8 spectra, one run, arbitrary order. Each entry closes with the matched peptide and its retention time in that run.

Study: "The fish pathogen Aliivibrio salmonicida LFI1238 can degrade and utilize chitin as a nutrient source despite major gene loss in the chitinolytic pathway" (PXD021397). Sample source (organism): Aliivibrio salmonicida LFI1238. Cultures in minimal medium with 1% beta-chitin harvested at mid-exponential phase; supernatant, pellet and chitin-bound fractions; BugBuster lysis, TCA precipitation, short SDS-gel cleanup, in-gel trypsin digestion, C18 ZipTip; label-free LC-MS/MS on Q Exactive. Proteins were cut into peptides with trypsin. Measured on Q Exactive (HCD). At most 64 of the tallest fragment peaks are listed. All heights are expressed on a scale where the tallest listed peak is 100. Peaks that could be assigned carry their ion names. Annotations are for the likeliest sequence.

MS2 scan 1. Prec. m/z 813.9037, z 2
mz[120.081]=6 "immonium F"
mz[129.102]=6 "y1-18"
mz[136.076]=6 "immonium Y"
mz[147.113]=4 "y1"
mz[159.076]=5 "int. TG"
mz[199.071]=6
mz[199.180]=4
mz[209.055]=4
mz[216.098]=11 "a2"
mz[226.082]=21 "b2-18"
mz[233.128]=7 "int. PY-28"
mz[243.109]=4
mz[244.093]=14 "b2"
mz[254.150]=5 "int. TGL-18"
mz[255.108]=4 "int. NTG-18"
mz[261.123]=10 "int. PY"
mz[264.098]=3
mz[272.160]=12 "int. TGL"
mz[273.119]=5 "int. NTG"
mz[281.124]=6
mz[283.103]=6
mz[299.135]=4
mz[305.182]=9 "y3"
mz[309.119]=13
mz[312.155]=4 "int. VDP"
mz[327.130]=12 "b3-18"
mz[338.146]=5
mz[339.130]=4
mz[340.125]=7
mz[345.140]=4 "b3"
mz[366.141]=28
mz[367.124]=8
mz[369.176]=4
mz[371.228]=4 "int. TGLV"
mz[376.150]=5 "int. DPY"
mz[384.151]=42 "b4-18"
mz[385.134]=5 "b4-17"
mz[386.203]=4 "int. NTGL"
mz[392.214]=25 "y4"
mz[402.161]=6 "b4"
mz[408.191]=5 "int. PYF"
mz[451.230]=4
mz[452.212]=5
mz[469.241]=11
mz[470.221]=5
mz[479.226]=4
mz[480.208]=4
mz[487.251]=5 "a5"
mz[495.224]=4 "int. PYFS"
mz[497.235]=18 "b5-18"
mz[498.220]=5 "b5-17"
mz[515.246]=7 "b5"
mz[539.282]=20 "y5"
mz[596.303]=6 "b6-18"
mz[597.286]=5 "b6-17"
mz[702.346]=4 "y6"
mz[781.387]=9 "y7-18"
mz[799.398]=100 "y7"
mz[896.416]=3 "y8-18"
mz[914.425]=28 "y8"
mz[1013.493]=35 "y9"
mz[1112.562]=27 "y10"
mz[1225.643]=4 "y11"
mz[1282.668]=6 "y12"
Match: ENTGLVVDPYFSGTK
Match probability: 99%
RT (min): 38.5

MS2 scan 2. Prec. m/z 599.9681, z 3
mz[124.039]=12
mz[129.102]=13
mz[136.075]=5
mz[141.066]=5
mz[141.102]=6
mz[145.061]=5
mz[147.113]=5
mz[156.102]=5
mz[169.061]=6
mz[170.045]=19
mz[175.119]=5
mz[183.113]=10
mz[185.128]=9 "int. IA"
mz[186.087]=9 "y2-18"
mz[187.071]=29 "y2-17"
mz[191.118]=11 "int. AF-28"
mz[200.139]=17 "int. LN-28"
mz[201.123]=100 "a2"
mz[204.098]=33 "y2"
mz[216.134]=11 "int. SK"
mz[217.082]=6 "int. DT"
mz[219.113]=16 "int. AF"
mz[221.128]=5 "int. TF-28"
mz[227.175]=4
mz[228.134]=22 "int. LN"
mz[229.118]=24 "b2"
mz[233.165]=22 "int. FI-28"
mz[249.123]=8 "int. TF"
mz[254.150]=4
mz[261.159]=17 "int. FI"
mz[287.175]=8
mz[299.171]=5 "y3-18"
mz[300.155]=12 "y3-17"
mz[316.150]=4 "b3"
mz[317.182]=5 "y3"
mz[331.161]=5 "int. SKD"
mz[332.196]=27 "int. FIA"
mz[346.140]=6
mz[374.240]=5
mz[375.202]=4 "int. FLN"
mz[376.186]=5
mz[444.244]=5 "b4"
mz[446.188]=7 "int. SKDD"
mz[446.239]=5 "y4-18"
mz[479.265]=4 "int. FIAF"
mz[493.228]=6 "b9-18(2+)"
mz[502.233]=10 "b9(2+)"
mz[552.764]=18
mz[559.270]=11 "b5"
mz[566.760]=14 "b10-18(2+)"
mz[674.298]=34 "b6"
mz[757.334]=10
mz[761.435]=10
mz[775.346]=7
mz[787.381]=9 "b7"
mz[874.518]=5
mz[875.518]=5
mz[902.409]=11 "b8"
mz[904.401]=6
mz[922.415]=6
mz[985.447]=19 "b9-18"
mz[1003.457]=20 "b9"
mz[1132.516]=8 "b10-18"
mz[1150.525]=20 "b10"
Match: DISKDDIDTFIAFLNA
Match probability: 99%
RT (min): 77.0

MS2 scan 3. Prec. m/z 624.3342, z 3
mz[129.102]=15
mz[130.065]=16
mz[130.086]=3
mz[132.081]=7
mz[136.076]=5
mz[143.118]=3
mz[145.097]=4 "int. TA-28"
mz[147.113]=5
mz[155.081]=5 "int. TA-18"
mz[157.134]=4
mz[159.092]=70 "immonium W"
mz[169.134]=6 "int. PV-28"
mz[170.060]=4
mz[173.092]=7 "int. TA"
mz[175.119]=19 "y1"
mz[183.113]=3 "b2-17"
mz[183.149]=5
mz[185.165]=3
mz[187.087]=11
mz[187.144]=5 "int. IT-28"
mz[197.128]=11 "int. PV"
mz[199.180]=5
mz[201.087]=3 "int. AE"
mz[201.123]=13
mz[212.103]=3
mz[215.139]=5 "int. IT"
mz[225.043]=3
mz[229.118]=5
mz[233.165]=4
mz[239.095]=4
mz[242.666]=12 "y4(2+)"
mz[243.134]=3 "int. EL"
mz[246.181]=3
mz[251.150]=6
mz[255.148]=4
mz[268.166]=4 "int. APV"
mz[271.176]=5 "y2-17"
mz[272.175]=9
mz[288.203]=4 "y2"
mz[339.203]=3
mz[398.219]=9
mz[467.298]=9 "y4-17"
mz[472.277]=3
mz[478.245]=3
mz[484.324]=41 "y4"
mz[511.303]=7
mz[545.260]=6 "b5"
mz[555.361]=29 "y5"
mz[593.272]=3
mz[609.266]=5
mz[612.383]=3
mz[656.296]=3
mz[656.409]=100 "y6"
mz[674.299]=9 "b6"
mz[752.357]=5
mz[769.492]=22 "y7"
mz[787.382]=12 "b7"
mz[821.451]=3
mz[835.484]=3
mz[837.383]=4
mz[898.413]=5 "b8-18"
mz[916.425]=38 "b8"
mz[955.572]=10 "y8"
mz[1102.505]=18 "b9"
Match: KAETDELEWITAPVIR
Match probability: 99%
RT (min): 43.6

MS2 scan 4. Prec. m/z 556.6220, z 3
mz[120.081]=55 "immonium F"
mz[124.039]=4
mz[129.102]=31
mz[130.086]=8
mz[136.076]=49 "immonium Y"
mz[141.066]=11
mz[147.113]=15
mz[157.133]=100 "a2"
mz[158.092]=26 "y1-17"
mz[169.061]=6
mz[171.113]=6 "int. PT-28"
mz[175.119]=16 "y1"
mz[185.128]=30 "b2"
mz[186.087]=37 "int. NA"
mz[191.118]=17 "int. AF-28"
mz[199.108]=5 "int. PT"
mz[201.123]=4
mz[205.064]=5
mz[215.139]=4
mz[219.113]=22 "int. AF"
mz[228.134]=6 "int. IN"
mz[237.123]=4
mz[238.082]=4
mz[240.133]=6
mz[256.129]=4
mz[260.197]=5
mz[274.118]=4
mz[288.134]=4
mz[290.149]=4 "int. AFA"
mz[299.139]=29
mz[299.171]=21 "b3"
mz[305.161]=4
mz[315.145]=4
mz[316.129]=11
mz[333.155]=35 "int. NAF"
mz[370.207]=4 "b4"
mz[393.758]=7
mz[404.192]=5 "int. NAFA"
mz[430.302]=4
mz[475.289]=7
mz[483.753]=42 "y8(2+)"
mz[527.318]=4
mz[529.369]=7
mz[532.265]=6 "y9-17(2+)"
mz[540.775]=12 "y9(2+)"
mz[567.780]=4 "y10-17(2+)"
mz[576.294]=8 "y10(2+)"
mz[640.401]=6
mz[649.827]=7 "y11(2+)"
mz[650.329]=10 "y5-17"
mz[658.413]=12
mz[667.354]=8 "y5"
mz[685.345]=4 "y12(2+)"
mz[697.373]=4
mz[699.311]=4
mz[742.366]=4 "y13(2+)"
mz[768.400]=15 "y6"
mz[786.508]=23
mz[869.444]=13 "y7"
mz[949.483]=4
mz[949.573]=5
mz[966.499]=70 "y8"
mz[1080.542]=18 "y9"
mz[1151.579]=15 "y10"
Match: AINAFANPTTNSYKR
Match probability: 99%
RT (min): 19.6

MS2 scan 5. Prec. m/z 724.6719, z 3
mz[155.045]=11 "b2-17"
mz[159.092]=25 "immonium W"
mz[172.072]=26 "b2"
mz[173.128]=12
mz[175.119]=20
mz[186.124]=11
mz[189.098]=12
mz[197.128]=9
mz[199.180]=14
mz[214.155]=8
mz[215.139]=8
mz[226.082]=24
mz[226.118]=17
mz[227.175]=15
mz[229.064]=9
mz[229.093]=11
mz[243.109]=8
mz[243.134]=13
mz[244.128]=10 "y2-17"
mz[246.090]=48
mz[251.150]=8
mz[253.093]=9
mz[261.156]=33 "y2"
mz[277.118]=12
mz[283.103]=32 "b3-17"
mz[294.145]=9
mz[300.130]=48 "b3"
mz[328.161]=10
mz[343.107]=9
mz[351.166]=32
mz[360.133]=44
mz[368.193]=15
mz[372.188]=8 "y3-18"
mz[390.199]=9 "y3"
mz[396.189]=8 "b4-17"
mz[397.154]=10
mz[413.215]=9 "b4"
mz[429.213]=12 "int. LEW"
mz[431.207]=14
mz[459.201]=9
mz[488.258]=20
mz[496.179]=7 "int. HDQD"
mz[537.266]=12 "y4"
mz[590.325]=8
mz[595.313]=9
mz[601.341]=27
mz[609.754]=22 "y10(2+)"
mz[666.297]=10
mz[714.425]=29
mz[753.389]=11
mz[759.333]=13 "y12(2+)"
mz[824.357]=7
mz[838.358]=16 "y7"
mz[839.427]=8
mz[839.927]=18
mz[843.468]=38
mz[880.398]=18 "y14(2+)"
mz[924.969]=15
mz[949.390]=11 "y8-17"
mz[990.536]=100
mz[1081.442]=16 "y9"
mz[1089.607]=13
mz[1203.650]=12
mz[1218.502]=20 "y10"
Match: GNQILEWLHDQDGEFENK
Match probability: 99%
Likely co-fragmented peptide: MNNVFEIINQAR [z=2] - 175.119 [y1], 246.090 [b2], 360.133 [b3], 459.201 [b4], 488.258 [y4], 601.341 [y5], 714.425 [y6], 843.468 [y7], 990.536 [y8], 1089.607 [y9], 1203.650 [y10]
RT (min): 44.1

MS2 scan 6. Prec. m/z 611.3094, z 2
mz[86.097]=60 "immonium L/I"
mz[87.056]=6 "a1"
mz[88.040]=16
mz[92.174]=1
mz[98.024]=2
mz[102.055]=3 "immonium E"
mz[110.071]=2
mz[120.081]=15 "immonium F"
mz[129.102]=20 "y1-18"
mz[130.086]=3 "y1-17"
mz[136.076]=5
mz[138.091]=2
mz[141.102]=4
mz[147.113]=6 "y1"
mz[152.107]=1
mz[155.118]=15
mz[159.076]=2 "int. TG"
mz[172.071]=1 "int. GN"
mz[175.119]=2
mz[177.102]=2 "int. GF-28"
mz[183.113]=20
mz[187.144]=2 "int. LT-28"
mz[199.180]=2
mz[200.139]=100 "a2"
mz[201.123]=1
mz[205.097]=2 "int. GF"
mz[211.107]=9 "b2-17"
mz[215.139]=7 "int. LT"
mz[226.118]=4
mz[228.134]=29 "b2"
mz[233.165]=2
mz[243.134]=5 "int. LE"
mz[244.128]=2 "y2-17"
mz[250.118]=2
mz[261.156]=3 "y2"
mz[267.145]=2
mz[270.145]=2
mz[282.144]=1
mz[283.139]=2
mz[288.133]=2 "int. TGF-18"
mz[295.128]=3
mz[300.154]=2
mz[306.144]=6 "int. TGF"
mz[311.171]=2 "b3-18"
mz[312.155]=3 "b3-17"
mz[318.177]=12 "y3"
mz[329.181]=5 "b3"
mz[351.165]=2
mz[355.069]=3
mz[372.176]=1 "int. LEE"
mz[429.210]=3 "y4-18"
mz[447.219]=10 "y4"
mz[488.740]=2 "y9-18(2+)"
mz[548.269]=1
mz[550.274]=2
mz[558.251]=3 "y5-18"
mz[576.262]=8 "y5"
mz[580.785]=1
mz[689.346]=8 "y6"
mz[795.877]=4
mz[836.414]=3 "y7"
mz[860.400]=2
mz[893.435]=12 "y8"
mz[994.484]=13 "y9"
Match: NLTGFLEEGNK
Match probability: 99%
RT (min): 31.1

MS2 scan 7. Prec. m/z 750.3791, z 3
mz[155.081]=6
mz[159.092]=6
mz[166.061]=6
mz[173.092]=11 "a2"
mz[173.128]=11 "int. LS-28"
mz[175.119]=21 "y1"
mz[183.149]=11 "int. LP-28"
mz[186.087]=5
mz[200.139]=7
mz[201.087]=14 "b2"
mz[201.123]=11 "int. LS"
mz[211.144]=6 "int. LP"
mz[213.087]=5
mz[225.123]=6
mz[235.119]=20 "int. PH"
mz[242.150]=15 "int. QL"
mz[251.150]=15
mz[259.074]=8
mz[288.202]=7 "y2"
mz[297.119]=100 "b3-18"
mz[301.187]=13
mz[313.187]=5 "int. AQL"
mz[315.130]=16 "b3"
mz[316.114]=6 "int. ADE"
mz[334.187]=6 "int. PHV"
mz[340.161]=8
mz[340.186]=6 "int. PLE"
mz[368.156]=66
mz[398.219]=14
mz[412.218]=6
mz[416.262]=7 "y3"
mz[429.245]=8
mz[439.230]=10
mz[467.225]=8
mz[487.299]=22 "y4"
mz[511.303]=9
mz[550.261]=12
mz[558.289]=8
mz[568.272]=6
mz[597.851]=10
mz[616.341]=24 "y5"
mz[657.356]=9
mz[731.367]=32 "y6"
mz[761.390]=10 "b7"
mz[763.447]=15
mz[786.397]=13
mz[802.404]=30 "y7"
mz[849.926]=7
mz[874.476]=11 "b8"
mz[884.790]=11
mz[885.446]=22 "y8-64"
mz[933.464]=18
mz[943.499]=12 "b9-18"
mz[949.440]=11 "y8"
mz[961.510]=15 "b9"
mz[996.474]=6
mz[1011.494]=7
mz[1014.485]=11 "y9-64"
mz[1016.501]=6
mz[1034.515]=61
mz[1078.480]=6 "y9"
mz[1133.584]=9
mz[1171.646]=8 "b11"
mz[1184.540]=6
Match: AENLPHVLSPLEM(+15.99)ADEAQLR
Match probability: 99%
RT (min): 37.7

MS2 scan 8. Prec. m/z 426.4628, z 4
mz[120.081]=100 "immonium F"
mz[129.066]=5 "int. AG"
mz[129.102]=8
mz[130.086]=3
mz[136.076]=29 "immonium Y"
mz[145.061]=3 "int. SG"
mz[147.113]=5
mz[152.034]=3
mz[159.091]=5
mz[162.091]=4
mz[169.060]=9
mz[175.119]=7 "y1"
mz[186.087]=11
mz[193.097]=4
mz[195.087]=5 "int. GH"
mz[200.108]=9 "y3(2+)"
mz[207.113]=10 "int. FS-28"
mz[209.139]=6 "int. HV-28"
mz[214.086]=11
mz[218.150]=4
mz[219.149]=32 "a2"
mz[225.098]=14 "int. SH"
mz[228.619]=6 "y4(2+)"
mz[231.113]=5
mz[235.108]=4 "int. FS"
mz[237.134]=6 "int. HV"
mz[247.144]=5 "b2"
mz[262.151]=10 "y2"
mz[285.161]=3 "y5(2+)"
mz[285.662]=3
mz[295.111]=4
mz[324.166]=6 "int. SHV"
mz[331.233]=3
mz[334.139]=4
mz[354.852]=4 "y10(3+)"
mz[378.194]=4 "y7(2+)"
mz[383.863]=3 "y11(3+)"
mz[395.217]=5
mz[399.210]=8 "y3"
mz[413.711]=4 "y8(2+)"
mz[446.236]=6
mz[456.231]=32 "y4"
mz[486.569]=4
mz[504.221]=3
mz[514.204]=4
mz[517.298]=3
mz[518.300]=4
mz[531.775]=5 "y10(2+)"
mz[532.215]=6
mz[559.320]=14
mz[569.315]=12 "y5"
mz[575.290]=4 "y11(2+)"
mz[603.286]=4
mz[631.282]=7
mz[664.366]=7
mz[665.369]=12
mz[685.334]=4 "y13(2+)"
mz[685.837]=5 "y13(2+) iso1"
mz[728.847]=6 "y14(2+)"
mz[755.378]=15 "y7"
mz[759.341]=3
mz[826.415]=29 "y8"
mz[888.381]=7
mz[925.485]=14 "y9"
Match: VFSGYSHVAGELGHSR
Match probability: 99%
RT (min): 19.4